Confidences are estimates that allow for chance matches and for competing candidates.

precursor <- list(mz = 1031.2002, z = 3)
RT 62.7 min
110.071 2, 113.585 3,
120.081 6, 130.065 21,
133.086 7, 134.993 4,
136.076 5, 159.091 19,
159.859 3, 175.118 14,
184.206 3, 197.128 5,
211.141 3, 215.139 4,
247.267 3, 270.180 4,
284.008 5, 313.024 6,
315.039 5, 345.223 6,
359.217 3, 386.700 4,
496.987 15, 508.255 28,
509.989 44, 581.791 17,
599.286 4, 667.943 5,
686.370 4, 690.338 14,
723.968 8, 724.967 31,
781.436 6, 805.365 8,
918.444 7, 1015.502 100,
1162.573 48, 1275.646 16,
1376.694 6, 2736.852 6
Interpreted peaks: y1 +R (175.118), y3 +AV (345.223), y6 +TED (690.338), y7 +D (805.365), y8 +L (918.444), y9 +P (1015.502), y9++ (508.255), y10 +F (1162.573), y10++ (581.791), y11 +I (1275.646), y12 +T (1376.694), b3 +GLV (270.180), b7 (686.370), b8-H2O (781.436), int LT-H2O (197.128), int LT (215.139), immonium F (120.081), immonium W (159.091)
Sequences that fit:
- GLVSN(+0.98)LTLSSNILTDWTIFPLDTEDAVR: probable
Calculated monoisotopic mass: 3090.5761 Da
Mass error: +0.9 ppm
Share of listed intensity explained: 62%
Backbone bonds with an ion: 11 of 27
Source protein: Beta-galactosidase (GLB1, P16278)
Species: Homo sapiens
Observed mass: 3090.579 Da

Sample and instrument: The sample under study is from Homo sapiens. Proteolysis: trypsin. Acquired with HCD fragmentation.